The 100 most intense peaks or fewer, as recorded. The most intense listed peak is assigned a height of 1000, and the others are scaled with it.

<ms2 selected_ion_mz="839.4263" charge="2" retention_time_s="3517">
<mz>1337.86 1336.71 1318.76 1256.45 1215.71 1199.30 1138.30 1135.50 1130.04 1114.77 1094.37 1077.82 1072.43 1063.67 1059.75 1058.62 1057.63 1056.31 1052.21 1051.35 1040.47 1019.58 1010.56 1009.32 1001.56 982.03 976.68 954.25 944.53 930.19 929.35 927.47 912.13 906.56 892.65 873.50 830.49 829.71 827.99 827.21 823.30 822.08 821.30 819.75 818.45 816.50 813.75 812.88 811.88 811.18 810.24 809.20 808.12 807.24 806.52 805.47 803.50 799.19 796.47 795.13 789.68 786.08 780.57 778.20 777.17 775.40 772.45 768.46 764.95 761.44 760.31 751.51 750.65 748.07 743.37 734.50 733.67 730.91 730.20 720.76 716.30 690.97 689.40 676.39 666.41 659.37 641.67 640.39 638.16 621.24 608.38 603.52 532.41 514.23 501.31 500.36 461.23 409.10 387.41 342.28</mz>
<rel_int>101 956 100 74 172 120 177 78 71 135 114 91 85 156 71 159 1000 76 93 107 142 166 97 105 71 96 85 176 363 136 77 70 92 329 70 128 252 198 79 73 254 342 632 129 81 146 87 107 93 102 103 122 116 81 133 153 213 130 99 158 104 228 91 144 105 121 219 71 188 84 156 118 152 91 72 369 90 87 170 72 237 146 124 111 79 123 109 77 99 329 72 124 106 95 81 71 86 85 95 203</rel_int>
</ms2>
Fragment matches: 621.24: y7; 734.50: y8; 805.47: y9; 906.56: y10; 1019.58: y11; 1336.71: y14; 342.28: b3; 659.37: b6; 772.45: b7; 873.50: b8; 944.53: b9; 1057.63: b10; 1215.71: b12; 1001.56: y11-H2O; 1318.76: y14-H2O; 927.47: b9-NH3; 830.49: precursor-H2O^2; 1058.62: b10 isotope; 1337.86: y14 isotope
Best candidate: NQVPGYLTAIGTQSSAA
Estimated confidence: near certain, 99%
PTMs: none | Elemental formula: C72H116N20O26 | Calculated mass: 1676.8370 Da | Mass error: +0.6 ppm | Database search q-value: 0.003 | Observed mass: 1676.838 Da

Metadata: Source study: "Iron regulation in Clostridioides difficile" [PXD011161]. Organism(s): Clostridioides difficile 050-P50-2011. The sample: material: cells (cytoplasmic proteome); genotype: wild type; treatment: high iron; dose: 15 µM iron; time: exponential growth phase; medium: Clostridium difficile minimal medium (CDMM). Protease used: trypsin. Recorded with CID fragmentation (instrument: LTQ Orbitrap Elite). Low-resolution MS/MS; allow 0.5 m/z on fragment masses.